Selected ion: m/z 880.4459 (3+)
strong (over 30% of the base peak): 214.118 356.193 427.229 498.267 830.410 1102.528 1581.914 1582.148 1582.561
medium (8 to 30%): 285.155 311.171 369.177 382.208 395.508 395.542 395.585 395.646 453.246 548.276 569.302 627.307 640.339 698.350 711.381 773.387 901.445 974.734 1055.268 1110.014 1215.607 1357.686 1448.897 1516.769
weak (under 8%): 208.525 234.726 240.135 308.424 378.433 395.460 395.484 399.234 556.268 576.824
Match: AAAAAAAAAAAEAAASAAAINSAGPQGGTSAR - 90%
Formula: C107H179N37O41
Calculated monoisotopic mass: 2638.3059 Da
Error: +3.8 ppm
Explained intensity: 51%
Bonds covered: 15 of 31
Protein: Putative small nuclear ribonucleoprotein U1a,U2b (G4VK63)
Taxon: Schistosoma mansoni
Precursor neutral mass: 2638.316 Da
Residues the ladder does not order: A11-A17, N21-S22, P25-Q26, G27-R32
Interpreted peaks:
- y(6), 548.28
- y(8), 773.39
- y(9), 830.41
- y(10), 901.45
- y(12), 1102.53
- y(13), 1215.61
- y(15), 1357.69
- b(3), 214.12
- b(4), 285.16
- b(5), 356.19
- b(6), 427.23
- b(7), 498.27
- b(8), 569.30
- b(9), 640.34
- b(10), 711.38
- a(6), 399.23

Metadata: Organism(s): Schistosoma mansoni. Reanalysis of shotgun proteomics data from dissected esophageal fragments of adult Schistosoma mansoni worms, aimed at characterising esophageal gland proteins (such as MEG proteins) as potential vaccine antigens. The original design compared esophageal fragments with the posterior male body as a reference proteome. The sample: material: esophageal fragment of adult worm; time: adult, 45 days after mouse infection. Digestion protease: trypsin. MS instrument: Q Exactive HF.